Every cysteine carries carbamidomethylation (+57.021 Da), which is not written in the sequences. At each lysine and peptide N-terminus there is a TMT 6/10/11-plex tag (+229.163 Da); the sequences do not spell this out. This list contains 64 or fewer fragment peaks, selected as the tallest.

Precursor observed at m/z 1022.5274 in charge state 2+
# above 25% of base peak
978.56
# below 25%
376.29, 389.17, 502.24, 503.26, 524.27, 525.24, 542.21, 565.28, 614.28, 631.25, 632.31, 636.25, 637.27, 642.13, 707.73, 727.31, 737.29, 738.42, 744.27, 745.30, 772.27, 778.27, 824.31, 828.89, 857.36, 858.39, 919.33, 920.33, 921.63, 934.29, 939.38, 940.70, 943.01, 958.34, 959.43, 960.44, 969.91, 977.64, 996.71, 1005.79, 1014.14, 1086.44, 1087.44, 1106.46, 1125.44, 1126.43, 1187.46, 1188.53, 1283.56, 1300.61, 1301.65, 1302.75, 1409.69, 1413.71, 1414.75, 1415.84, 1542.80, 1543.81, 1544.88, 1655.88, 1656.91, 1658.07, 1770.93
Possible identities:
* ATYATSDFTLLELNNAA: good
Modifications: only the fixed ones | Bond coverage: 6 of 16 | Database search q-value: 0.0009 | Protein match: Protease 1 (P15636) | Protein's organism: Achromobacter lyticus
Fragment annotation: y4 = 389.17, y5 = 502.24, y6 = 631.25, y7 = 744.27, b8 = 1086.44, b9 = 1187.46, b10 = 1300.61, b11 = 1413.71, b12 = 1542.80, y10-H2O = 1087.44, y6 M+1 = 632.31

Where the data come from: Sampled organism(s): Homo sapiens. Sample details: material: cells (streptavidin-enriched proximity-labeled proteins); genotype: doxycycline-inducible AT1R-APEX overexpression; extract: biotin-streptavidin enrichment; method: TMT multiplexed labeling, Orbitrap. The protease used was trypsin. Frag. method: CID. Low-resolution MS/MS; allow 0.5 m/z on fragment masses.